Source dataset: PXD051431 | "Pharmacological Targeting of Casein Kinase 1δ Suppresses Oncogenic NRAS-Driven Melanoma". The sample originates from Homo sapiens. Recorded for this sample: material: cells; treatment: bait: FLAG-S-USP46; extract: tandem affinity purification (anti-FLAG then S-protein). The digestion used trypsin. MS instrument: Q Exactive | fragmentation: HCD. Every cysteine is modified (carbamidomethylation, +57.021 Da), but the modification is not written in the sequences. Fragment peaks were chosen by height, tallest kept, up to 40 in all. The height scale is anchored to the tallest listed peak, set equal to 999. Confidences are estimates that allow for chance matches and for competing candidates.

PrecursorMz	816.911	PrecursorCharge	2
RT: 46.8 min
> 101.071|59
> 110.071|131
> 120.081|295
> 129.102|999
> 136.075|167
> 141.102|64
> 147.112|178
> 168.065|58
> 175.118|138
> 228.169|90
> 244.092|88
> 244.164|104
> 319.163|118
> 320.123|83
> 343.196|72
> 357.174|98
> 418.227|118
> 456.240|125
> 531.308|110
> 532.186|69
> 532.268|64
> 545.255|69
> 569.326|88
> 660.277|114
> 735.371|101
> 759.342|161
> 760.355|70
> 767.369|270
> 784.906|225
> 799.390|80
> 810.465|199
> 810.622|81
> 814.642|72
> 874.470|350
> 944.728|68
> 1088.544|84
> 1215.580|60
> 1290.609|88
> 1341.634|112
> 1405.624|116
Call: VKDSDDVPM[Oxidation]VLVGN[Deamidated]K - high, 95%
PTMs: oxidation on M9 and deamidation on N14; Molecular formula: C69H117N17O26S; Share of listed intensity explained: 64%; Backbone bonds with an ion: 10 of 14; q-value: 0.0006; Precursor neutral mass: 1631.807 Da; Residues the ladder does not order: S4-D5, P8-V10, G13-N14
Assigned peaks: y1 = 147.11, y3 = 319.16, y4 = 418.23, y5 = 531.31, y8 = 874.47, y10 = 1088.54, y12 = 1290.61, y13 = 1405.62, y14 2+ = 767.37, b2 = 228.17, b3 = 343.20, b5 = 545.26, b6 = 660.28, b7 = 759.34, b11 = 1215.58, y1-H2O = 129.10, y8-CH4SO = 810.47, y13-CH4SO = 1341.63, y14-CH4SO 2+ = 735.37, prec-CH4SO 2+ = 784.91